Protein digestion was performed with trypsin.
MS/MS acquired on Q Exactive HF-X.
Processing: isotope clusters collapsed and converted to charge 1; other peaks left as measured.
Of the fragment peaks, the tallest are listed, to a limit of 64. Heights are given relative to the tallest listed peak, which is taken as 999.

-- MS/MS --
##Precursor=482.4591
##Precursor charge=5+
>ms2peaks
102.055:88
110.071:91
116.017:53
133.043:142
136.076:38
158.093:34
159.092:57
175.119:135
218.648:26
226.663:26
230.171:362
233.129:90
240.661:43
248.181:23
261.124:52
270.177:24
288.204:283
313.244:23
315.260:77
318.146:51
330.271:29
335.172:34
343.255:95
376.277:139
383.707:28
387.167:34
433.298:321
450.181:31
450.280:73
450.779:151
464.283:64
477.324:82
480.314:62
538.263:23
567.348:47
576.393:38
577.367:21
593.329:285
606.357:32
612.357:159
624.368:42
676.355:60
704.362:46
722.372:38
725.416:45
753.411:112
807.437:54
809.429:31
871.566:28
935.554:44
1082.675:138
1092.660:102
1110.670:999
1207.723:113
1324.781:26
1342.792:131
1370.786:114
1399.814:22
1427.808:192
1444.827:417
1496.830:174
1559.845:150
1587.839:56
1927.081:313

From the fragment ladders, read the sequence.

Neutral mass 2407.259 Da (precursor m/z 482.4591, 5+).

The y-ion series, read from the C-terminus, with a start of 19.018 (water plus a proton):
y1 376.277: +357.259 = K(+229.16)
y2 433.298: +57.021 = G
y3 593.329: +160.031 = C(+57.02)
y4 722.372: +129.043 = E
MH+ minus the last y ion: 1685.89 = a stretch that the mass alone does not identify

With a proton (1.007) as the starting point, the b ladder from the N-terminus reads:
b1 343.255: +342.248 = L/I with the terminal +229.16
b2 480.314: +137.059 = H
b3 567.348: +87.034 = S
b4 624.368: +57.020 = G
b5 753.411: +129.043 = E
b6 1110.670: +357.259 = K(+229.16)
b7 1207.723: +97.053 = P
b8 1370.786: +163.063 = Y
b9 1427.808: +57.022 = G
b10 1587.839: +160.031 = C(+57.02)

Between the cleavages of b 1587.839 and y 722.372, by the precursor mass: 99.06 = V

For the matched peptide, (tmt)-IHSGEK(tmt)PYGC(cam)VEC(cam)GK(tmt), the calculated mass is 2407.260 Da. These steps cannot tell L from I.

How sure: 99%
Ions assigned: E immonium 102.055; H immonium 110.071; C(cam) immonium 133.043; Y immonium 136.076; intact tag 230.171; PY-CO internal 233.129; b2++ 240.661; PY internal 261.124; a1+ 315.260; PYG internal 318.146; b1+ 343.255; y1+ 376.277; y2+ 433.298; b2+ 480.314; b3+ 567.348; y3+ 593.329; b4-H2O+ 606.357; b4+ 624.368; y4-H2O+ 704.362; y4+ 722.372; a5+ 725.416; b5+ 753.411; a6+ 1082.675; b6-H2O+ 1092.660; b6+ 1110.670; b7+ 1207.723; a8+ 1342.792; b8+ 1370.786; a9+ 1399.814; b9+ 1427.808; a10+ 1559.845; b10+ 1587.839